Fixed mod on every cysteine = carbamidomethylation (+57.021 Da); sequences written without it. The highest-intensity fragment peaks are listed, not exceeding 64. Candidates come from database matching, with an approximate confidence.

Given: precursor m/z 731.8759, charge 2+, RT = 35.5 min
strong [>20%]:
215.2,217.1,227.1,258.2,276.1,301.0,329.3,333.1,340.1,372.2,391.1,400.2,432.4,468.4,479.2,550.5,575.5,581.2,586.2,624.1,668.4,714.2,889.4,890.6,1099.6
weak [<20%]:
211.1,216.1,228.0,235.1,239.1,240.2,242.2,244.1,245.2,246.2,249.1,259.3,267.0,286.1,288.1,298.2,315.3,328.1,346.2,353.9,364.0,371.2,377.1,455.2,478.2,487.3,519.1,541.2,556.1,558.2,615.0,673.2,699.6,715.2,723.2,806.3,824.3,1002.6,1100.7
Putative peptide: TDFPIEQLKDEK
Assignment confidence: firm
Modifications: none
Elemental formula: C65H103N15O23
Mass error: +1.4 ppm
Explained intensity: 29%
Bonds covered: 7 of 11
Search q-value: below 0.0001
Neutral mass: 1461.737 Da
Order taken from the database: T1-D2, E6-L8, E11-K12
Identified fragments: 276.1 (y2); 391.1 (y3); 519.1 (y4); 889.4 (y7); 1002.6 (y8); 1099.6 (y9); 550.5 (y9^2); 624.1 (y10^2); 217.1 (b2); 364.0 (b3); 346.2 (b3-H2O); 556.1 (b5-H2O); 1100.7 (y9 M+1)

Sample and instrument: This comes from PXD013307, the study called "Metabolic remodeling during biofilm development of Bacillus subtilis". This one is from Bacillus subtilis subsp. subtilis NCIB 3610 = ATCC 6051 = DSM 10. The sample: strain: NCIB 3610; material: pellicle biofilm cells; time: 32 h. Digestion was done with trypsin. Fragmentation technique: HCD. Fragment m/z values are accurate only to about 0.5.